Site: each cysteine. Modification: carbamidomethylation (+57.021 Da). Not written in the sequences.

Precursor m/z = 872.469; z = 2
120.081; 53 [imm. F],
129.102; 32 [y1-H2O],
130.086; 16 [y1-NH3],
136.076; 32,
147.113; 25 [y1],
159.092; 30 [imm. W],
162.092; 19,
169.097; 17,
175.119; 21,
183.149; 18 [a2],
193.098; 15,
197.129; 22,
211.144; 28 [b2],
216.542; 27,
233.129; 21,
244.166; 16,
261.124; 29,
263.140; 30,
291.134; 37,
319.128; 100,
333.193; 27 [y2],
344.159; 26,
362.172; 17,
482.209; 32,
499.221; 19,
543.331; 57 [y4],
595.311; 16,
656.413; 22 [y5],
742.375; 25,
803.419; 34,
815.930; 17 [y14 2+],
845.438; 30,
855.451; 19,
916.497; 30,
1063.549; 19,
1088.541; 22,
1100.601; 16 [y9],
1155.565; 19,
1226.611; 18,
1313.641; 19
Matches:
  LPASFQESLDLPLWK [0.99]
Molecular formula: C83H126N18O23
Matched intensity: 32%
Cleavages seen: 7 of 14
From protein: Protein mono-ADP-ribosyltransferase PARP14 (Parp14, Q2EMV9)
Position in protein: 317-331
Neutral mass: 1742.923 Da
Residues the ladder does not order: A3-Q6, E7-D10, P12-L13

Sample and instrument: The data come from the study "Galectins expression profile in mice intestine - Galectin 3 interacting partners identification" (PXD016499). The biological source of the sample is Mus musculus. Experimental condition: strain: C57BL/6; material: jejunum enterocytes. The protease here was trypsin. Spectra were acquired by HCD fragmentation.